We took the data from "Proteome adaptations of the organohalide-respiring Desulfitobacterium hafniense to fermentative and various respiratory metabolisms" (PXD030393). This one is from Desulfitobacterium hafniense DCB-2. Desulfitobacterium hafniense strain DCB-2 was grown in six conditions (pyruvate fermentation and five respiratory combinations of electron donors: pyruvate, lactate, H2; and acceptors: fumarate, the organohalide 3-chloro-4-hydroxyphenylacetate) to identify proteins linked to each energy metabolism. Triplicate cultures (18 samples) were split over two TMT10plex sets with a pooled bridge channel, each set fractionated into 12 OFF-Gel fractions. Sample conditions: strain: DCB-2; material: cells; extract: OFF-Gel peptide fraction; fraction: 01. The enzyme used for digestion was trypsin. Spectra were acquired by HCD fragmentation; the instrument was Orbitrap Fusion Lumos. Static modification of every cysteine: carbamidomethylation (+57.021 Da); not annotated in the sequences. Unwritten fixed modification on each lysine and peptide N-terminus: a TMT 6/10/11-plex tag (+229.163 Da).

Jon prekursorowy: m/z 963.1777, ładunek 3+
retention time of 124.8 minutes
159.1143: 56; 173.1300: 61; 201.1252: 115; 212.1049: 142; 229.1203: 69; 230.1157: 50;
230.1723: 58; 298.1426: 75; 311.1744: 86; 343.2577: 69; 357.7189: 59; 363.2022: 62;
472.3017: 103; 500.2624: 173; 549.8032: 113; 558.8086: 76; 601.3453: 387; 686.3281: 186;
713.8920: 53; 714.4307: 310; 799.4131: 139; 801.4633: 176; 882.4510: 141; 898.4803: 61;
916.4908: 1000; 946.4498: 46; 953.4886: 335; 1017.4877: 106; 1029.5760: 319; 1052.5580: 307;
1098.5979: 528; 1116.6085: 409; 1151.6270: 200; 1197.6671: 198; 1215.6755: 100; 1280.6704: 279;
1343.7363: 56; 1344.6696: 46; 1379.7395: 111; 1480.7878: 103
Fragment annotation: 173.1300: int(IS-CO), 201.1252: int(IS), 212.1049: int(QT-H2O), 229.1203: int(DL), 230.1157: int(QT), 230.1723: intact tag, 343.2577: b1, 363.2022: y3, 472.3017: b2, 500.2624: y4, 601.3453: b3, 686.3281: y6, 714.4307: b4, 799.4131: y7, 801.4633: b5, 882.4510: y8-CH4SO, 898.4803: b6-H2O, 916.4908: b6, 946.4498: y8, 953.4886: y9-CH4SO, 1017.4877: y9, 1029.5760: b7, 1052.5580: y10-CH4SO, 1098.5979: b8-H2O, 1116.6085: b8, 1151.6270: y11-CH4SO, 1197.6671: b9-H2O, 1215.6755: b9, 1280.6704: y12-CH4SO, 1343.7363: b10, 1344.6696: y12, 1379.7395: y13-CH4SO, 1480.7878: y14-CH4SO
Potential peptides:
1. IEEISDLSVQTVEVVAM(+15.99)LGEHSTR [0.99]
Theoretical neutral mass: 2886.4847 Da; Backbone bonds with an ion: 17 of 23; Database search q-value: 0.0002; Source protein: Methyl-accepting chemotaxis sensory transducer (Dhaf_0686, B8FVW4); Residues: 217-240; Organism: Desulfitobacterium hafniense; Residues the ladder does not order: T11-V12, E13-V15, G19-E20, S22-R24